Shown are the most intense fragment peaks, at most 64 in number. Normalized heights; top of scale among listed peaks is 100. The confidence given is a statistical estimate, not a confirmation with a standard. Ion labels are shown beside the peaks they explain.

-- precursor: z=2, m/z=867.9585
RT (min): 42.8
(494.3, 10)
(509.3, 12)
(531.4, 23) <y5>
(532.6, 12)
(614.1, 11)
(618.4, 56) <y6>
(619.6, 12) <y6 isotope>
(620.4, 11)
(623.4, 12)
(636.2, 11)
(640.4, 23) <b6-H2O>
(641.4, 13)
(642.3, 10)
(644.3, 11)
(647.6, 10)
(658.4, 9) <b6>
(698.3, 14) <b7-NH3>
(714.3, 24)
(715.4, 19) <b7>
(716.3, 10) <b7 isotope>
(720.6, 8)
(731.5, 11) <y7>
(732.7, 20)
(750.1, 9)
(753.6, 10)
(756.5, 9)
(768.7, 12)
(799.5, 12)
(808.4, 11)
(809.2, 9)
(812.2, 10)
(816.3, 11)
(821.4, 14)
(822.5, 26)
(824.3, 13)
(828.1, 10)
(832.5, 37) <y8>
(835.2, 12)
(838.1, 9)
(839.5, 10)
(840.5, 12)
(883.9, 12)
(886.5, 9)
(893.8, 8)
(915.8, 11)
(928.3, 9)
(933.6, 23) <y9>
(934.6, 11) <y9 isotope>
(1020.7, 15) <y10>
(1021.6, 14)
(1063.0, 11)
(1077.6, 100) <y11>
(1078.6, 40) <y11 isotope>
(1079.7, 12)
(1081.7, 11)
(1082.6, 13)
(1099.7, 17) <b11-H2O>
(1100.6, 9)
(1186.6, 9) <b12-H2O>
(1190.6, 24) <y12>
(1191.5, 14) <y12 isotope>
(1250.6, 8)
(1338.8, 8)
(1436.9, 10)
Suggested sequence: VENTTIGSTTISPSSLK - 0.99
Mods: none
Calculated mass: 1733.9047 Da
Mass error: -1.3 ppm
Intensity explained: 48%
Measured neutral mass: 1733.902 Da
Order taken from the database: V1-T5, P13-K17

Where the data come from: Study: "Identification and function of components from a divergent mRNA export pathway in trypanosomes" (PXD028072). The sample was taken from Trypanosoma cruzi Dm28c. Recorded for this sample: strain: Dm28c; genotype: wild type. The digesting enzyme was trypsin. Acquisition was done on LTQ Orbitrap XL ETD. Fragment tolerance: 0.5 m/z.